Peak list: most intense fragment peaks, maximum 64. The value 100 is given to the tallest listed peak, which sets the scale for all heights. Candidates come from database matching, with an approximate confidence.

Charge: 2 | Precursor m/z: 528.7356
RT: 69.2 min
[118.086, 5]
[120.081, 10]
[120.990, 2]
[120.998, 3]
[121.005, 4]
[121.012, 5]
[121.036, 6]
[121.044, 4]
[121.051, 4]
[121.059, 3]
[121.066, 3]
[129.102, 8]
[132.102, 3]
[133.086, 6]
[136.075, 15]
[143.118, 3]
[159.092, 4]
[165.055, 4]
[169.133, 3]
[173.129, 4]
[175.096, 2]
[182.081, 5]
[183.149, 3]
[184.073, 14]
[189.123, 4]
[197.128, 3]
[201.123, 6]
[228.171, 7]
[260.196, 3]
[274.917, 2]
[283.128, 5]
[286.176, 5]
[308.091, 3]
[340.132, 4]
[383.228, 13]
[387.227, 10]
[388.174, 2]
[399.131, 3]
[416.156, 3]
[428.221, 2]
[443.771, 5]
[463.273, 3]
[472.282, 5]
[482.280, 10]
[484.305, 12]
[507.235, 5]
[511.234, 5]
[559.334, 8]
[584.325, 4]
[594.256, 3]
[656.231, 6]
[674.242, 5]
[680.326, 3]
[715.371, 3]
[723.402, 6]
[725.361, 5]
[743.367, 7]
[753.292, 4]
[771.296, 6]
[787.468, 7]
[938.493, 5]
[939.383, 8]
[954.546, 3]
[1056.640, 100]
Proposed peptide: EEWNDPPAV - 0.90
Modifications: none; Calculated monoisotopic mass: 1055.4560 Da; Cleavages seen: 4 of 8; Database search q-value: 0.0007; From protein: Exostosin-2 (EXT2, Q93063); Position in protein: 427-435; Taxon: Homo sapiens; Neutral mass: 1055.457 Da
Assigned peaks: 118.086 [y_1+]; 159.092 [imm(W)]; 189.123 [y_2+]; 286.176 [y_3+]; 383.228 [y_4+]; 656.231 [b_5-H2O+]; 674.242 [b_5+]; 771.296 [b_6+]; 939.383 [b_8+]

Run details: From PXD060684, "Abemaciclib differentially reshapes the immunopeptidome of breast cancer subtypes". Origin (species): Homo sapiens. Experimental condition: strain: CAMA-1; material: cell line; health: breast adenocarcinoma (HR+); treatment: abemaciclib. The peptides were not produced by a protease digestion step. Acquisition instrument: LTQ FT.